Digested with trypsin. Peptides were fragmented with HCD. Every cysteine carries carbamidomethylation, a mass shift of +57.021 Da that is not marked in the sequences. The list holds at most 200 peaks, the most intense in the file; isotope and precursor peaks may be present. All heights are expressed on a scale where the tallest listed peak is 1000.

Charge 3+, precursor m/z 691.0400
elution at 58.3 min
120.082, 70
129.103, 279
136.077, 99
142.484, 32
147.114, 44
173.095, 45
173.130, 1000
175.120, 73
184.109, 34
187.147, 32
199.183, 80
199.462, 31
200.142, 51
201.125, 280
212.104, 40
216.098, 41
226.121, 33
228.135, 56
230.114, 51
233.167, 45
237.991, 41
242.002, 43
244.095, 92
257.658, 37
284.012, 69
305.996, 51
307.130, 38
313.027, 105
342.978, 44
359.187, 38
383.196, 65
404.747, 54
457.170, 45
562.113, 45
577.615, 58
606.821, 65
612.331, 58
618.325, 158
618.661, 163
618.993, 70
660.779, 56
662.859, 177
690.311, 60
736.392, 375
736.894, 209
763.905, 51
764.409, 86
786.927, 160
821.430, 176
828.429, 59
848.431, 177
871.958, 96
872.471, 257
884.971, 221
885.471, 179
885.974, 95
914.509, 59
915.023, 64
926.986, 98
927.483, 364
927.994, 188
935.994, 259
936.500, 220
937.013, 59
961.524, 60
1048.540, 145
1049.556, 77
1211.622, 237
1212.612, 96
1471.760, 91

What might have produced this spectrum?
TVQTAVFLYSLYKEGHSK (very high)

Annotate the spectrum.
imm(F) 120.082, y1-H2O 129.103, imm(Y) 136.077, y1 147.114, TA internal 173.095, a2 173.130, VQ-CO internal 200.142, b2 201.125, QT-H2O internal 212.104, VQ internal 228.135, QT internal 230.114, y11^2 662.859, y12^2 736.392, y12^2 M+1 736.894, y14^2 821.430, y7 848.431, y15^2 871.958, y16-H2O^2 926.986, y16-NH3^2 927.483, y16^2 935.994, y16^2 M+1 936.500, y8 961.524, y9 1048.540, y10 1211.622, y12 1471.760

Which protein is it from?
Chromodomain-helicase-DNA-binding protein 4 (CHD4, Q14839), residues 758 to 775.

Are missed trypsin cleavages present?
Number missed: 1, directly after K13.

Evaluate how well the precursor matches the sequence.
Theoretical m/z = 691.0335, thus error = +9.4 ppm.